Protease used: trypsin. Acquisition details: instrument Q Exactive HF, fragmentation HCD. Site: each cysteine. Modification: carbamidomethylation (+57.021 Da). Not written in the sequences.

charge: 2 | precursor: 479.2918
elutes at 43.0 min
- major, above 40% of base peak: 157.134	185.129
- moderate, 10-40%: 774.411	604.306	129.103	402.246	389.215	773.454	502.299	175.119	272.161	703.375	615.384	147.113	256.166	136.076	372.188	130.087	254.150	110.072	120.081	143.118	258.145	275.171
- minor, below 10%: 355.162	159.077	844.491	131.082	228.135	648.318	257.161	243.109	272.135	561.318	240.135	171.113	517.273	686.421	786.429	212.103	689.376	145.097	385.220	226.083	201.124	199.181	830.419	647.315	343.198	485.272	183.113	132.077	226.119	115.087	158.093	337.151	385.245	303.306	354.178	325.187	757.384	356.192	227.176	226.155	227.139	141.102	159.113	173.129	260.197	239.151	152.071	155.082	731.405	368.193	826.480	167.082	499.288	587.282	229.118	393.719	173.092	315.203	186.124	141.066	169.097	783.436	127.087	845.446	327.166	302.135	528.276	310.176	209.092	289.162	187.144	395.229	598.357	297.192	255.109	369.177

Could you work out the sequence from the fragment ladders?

Precursor m/z 479.2918 at 2+ works out to 956.569 Da neutral mass.

Stepping through the y ions from the C-terminus, beginning from water plus a proton (19.018):
y1 147.113: +128.095 = K
y2 275.171: +128.058 = Q
y3 389.215: +114.044 = N
y4 502.299: +113.084 = L/I
y5 615.384: +113.085 = L/I
y6 686.421: +71.037 = A
y7 773.454: +87.033 = S
y8 844.491: +71.037 = A
Subtract the last y ion from the whole peptide (MH+): 113.09 = L/I

Starting from a proton (1.007), the b series reads from the N-terminus:
b2 185.129: +184.122 = perhaps A + L/I (order unknown)
b3 272.161: +87.032 = S
b4 343.198: +71.037 = A

LASALLNQK matches; calculated mass 956.565 Da. These steps cannot tell L from I.

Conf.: 0.99
Fragment assignments:
* 129.103 = y1-H2O
* 130.087 = y1-NH3
* 131.082 = int(AS-CO)
* 141.066 = int(AS-H2O)
* 147.113 = y1
* 157.134 = a2
* 159.077 = int(AS)
* 185.129 = b2
* 199.181 = int(LL-CO)
* 227.176 = int(LL)
* 228.135 = int(LN)
* 243.109 = int(NQ)
* 254.150 = b3-H2O
* 257.161 = y2-H2O
* 258.145 = y2-NH3
* 272.161 = b3
* 275.171 = y2
* 315.203 = a4
* 325.187 = b4-H2O
* 343.198 = b4
* 356.192 = int(LNQ)
* 372.188 = y3-NH3
* 385.245 = int(SALL)
* 389.215 = y3
* 485.272 = y4-NH3
* 502.299 = y4
* 598.357 = y5-NH3
* 615.384 = y5
* 686.421 = y6
* 773.454 = y7
* 826.480 = y8-H2O
* 844.491 = y8
Looks chimeric with: ALAVSDLNR, 2+, precursor 479.77. Ions: y1 175.119, b3 256.166, y2 289.162, y3 402.246, y4 517.273, y5 604.306, y6 703.375, y7 774.411